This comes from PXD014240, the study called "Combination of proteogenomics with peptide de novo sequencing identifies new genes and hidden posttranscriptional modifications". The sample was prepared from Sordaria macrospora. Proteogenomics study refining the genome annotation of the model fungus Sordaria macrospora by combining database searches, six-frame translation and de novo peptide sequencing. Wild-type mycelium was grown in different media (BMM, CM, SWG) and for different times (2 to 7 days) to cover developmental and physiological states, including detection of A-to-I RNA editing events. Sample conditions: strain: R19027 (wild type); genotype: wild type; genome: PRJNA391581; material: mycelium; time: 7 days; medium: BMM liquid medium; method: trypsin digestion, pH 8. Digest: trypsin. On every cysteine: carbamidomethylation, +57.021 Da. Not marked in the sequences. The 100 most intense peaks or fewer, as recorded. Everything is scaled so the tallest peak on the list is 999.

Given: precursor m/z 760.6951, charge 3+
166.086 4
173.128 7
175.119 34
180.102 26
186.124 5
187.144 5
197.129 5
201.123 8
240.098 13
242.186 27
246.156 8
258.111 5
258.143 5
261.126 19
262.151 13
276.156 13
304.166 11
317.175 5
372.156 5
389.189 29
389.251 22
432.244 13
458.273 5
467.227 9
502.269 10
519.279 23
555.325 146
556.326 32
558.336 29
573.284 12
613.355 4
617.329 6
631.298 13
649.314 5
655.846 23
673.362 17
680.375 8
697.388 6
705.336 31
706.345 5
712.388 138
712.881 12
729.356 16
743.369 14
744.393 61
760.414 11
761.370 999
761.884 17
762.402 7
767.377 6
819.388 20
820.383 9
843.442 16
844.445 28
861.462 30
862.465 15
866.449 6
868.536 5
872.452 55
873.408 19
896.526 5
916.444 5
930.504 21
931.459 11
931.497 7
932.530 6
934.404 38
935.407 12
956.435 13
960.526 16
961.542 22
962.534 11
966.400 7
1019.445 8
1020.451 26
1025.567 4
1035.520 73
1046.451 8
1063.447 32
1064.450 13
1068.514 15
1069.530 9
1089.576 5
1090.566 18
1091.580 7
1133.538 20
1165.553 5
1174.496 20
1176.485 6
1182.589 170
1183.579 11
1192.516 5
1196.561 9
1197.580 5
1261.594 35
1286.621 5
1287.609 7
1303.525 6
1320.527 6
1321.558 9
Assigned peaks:
y9	934.404
y10	1063.447
y7	705.336
b7	861.462
b7-17	844.445
y5	519.279
y8	819.388
y11-17	1174.496
b7-18	843.442
b8	960.526
b7+i	862.465
y2	276.156
y10+i	1064.450
y6-17	631.298
y4	432.244
y9+i	935.407
a8	932.530
y12	1320.527
y12-17	1303.525
b9	1089.576
y2-18	258.143
y7+i	706.345
b5	613.355
Peptide call: VM[Oxidation]RPLFTVEQEDNGESGVEK - 90%
Modified residues: oxidation on M2
Molecular formula: C96H154N26O36S
Monoisotopic mass: 2279.0740 Da
Precursor mass error: -4.6 ppm
Explained intensity: 13%
Cleavages seen: 11 of 19
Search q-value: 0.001
Protein match: DNA-directed RNA polymerase subunit beta (SMACR_08679, A0A8S8ZMF5)
Position in protein: 673-692
Taxon: Sordaria macrospora
Precursor neutral mass: 2279.063 Da